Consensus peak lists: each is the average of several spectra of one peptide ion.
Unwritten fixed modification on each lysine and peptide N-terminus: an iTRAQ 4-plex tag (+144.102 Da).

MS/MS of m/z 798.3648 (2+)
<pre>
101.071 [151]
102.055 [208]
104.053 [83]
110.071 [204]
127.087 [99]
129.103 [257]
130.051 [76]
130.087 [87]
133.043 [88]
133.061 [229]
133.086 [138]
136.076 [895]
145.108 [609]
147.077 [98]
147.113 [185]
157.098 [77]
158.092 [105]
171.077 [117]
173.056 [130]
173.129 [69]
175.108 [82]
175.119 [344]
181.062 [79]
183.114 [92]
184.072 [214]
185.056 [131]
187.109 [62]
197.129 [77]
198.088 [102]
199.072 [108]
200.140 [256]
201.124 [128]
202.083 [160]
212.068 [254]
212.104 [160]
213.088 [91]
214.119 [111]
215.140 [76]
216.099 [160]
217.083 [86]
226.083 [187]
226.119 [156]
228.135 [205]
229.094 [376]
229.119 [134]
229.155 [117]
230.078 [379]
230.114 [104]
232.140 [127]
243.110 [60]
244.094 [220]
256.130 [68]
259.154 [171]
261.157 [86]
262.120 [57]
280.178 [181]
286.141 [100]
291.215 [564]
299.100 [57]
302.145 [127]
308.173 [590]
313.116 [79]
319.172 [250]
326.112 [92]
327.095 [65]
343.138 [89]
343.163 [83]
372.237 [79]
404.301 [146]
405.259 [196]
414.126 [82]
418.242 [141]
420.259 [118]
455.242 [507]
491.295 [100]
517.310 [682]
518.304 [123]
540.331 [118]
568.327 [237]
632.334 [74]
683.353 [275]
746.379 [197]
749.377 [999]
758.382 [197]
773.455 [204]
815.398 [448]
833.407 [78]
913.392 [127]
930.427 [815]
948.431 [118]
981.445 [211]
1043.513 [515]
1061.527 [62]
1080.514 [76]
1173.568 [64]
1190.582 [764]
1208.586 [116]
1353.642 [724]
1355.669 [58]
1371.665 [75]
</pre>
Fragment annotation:
  175.119 y1 +R
  232.140 y2 +G
  319.172 y3 +S
  418.242 y4 +V
  517.310 y5 +V
  632.334 y6 +D
  746.379 y7 +N
  308.173 b1 +Y
  455.242 b2 +F
  568.327 b3 +I
  683.353 b4 +D
  158.092 y1-NH3
  302.145 y3-NH3
  815.398 y8-H3PO4
  930.427 y9-H3PO4
  1043.513 y10-H3PO4
  1190.582 y11-H3PO4
  981.445 b7-H3PO4
  1080.514 b8-H3PO4
  280.178 a1
  540.331 a3
  749.377 parent-H3PO4 2+
  187.109 int(VS)
  201.124 int(ID-CO)
  202.083 int(ND-CO)
  229.119 int(ID)
  230.078 int(ND)
  261.157 int(FI)
  136.076 immonium Y
  145.108 intact tag
  518.304 y5 13C
Plausible peptides: {"YFIDS(+79.97)NDVVSGR": "confident, 99%"}
Mods: phosphorylation on S5 | Elemental formula: C64[13C]3H103N17[15N]O25P | Calculated mass: 1594.7150 Da | Backbone bonds with an ion: 11 of 11 | Organism: Plasmodium falciparum

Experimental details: Biological source: Plasmodium falciparum. Note that fragmentation was by HCD.